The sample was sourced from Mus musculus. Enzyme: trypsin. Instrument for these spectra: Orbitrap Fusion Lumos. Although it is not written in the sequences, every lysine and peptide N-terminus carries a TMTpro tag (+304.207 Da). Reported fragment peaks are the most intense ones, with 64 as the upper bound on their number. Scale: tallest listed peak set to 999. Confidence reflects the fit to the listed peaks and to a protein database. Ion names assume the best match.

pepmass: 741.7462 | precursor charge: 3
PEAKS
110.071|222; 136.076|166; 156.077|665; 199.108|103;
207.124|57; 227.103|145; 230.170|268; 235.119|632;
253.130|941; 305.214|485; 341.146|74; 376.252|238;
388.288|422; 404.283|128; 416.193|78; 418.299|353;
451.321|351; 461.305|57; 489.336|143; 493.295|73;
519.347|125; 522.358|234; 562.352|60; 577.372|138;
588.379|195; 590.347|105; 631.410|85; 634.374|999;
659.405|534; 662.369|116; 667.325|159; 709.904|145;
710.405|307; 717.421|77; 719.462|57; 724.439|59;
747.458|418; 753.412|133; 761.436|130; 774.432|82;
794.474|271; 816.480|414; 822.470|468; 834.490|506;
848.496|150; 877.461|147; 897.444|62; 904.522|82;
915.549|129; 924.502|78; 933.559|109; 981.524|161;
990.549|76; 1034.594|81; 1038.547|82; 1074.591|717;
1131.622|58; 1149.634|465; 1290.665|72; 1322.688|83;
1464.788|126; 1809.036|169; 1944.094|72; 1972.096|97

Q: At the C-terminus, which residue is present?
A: Residue: lysine (K).

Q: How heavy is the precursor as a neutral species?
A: 2222.217 Da, i.e. (m/z − 1.00728) × 3.

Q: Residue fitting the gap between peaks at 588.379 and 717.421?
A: The gap comes to 129.042. The residue that fits is glutamate (E), residue mass 129.043.

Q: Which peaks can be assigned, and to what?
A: y1 451.32, y2 588.38, y3 717.42, b1 418.30, b3 662.37, b4 761.44, b5 924.50, b6 981.52, a2 519.35, a3 634.37, imm H 110.07, imm Y 136.08, intact tag 305.21

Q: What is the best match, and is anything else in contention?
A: IEDVYGLNGQIEHK (0.99)

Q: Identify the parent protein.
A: Lipid droplet-associated hydrolase (Ldah, Q8BVA5), residues 107 to 120.